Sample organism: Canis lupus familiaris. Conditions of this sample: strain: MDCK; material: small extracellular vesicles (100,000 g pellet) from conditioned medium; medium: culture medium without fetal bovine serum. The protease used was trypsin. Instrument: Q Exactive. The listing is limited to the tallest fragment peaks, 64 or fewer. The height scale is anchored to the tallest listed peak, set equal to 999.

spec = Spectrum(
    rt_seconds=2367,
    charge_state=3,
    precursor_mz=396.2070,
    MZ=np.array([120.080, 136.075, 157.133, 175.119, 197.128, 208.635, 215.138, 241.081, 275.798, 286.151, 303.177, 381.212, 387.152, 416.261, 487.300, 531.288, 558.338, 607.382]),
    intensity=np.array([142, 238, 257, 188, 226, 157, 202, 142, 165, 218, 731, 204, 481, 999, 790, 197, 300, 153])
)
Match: QEELEAALQR
Match probability: 99%
Intensity explained: 69% | Backbone bonds with an ion: 6 of 9 | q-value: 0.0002 | Source protein: Keratin, type II cytoskeletal 7 (KRT86, A0A8I3PV96) | Protein positions: 354-363 | Species: Canis lupus | Precursor neutral mass: 1185.599 Da | Residues the ladder does not order: Q1-E3, L4-E5
Peak identities: 175.119 is y1, 303.177 is y2, 416.261 is y3, 208.635 is y3²⁺, 487.300 is y4, 558.338 is y5, 387.152 is b3, 286.151 is y2-NH3, 241.081 is b2-NH3